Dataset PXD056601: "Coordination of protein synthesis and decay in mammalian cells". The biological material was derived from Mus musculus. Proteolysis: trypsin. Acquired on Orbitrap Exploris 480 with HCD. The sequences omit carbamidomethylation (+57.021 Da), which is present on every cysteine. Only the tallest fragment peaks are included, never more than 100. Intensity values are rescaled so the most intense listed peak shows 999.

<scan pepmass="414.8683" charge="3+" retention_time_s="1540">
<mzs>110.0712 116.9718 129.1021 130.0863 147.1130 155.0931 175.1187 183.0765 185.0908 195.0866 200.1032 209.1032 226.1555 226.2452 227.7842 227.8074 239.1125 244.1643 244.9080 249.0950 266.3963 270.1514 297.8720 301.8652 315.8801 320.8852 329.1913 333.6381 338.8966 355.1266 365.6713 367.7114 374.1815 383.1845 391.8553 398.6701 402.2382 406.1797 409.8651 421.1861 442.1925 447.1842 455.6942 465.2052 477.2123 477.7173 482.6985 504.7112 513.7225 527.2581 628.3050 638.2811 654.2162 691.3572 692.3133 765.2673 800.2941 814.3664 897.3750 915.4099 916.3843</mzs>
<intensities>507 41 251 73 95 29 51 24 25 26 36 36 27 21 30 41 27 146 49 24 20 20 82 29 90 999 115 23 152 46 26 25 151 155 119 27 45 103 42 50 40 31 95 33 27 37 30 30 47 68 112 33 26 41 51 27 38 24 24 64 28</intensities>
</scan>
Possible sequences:
1. KAQTCDHSAPK: very high, 99%
Formula: C50H83N17O18S
Intensity explained: 31%
Bond coverage: 6 of 10
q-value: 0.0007
From protein: PX domain-containing protein kinase-like protein (Pxk, Q8BX57)
Residues: 570-580
Residues the ladder does not order: K1-Q3, C5-D6, S8-A9
Assignments: {"147.11": "y1", "244.16": "y2", "402.24": "y4", "270.15": "y5 2+", "814.37": "y7", "915.41": "y8", "421.19": "b7 2+", "129.10": "y1-H2O", "130.09": "y1-NH3", "226.16": "y2-H2O", "398.67": "y7-H2O 2+", "897.38": "y8-H2O", "513.72": "y9-NH3 2+", "455.69": "b8-H2O 2+", "110.07": "immonium H"}